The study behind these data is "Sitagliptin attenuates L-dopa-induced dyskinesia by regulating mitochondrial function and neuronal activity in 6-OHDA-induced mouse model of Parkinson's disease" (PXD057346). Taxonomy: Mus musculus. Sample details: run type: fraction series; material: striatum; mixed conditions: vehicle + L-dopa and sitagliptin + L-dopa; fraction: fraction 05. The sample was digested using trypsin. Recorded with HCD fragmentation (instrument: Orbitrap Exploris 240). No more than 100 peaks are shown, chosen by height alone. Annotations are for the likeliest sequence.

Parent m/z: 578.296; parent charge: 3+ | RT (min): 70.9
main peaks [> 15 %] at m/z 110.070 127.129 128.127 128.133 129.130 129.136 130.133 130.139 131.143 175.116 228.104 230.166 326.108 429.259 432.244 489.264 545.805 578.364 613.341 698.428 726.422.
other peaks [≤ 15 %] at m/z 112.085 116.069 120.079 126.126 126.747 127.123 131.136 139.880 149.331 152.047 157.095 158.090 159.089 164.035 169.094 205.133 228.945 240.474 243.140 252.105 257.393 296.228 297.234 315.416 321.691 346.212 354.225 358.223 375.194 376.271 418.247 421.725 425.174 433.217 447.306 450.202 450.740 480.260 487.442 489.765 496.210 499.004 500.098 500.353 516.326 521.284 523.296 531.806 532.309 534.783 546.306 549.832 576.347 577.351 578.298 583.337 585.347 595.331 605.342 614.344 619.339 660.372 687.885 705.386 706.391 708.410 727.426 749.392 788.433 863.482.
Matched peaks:
y1	175.116
y2	326.108
y3	425.174
y4	496.210
b1	358.223
b2	429.259
b4	613.341
b5	726.422
b6	863.482
b6++	432.244
b7++	489.264
b8++	545.805
b9++	619.339
y1-NH3	158.090
b4-H2O	595.331
b5-H2O	708.410
b7-H2O++	480.260
a4	585.347
a5	698.428
precursor+++	578.298
internal AP	169.094
internal HN	252.105
internal NLF	375.194
imm H	110.070
imm R-NH3	112.085
imm F	120.079
tag ion	230.166
reporter ion	126.126
reporter ion	127.123
reporter ion	127.129
reporter ion	128.127
reporter ion	128.133
reporter ion	129.130
reporter ion	129.136
reporter ion	130.133
reporter ion	130.139
reporter ion	131.136
reporter ion	131.143
b7++ M+1	489.765
b8++ M+1	546.306
b4 M+1	614.344
b5 M+1	727.426
Likeliest peptide: (+229.16)-QAPSLHNLFAVC(+47.98)R
Confidence: good
Modifications: a TMT 6/10/11-plex tag on the N-terminus and trioxidation on C12
Chemical formula: C72[13C]4H122N21[15N]O22S
Share of listed intensity explained: 75%
Taxon: Mus musculus
Order not shown by the fragments: P3-S4